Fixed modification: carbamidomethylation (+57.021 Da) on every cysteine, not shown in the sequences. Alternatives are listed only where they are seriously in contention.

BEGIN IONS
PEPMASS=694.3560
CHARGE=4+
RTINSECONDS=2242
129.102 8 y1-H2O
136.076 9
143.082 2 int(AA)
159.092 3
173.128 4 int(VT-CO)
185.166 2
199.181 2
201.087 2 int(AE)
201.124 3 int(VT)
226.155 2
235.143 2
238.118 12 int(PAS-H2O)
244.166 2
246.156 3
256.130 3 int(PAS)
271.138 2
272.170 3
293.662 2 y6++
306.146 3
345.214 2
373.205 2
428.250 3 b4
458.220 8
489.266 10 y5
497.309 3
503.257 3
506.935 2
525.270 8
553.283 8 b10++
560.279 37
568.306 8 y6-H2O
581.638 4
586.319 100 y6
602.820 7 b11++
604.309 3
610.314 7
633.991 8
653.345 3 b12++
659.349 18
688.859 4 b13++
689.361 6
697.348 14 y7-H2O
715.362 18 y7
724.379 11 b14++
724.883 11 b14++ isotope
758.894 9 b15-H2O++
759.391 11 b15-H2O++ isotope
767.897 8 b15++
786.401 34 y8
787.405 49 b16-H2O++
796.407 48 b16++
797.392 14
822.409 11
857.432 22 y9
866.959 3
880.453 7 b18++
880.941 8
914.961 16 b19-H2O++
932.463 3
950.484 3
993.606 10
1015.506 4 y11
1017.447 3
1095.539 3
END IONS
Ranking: {"KAVEPSEVQHVTAASGPASAAAEPPSTGK": "99%"}
Theoretical neutral mass: 2773.3883 Da; Precursor error: +2.4 ppm; Cleavages seen: 14 of 28; Protein match: Serine/Arginine-related protein 53 (Rsrc1, Q9DBU6); Organism: Mus musculus; Measured neutral mass: 2773.395 Da; Order not fixed by the main ion series: K1-E4, P5-H10, P17-A18, S19-A20, P25-K29

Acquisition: Source species: Mus musculus. Proteins were cut into peptides with trypsin. The peptide ions were fragmented by HCD; the mass spectrometer was Q Exactive.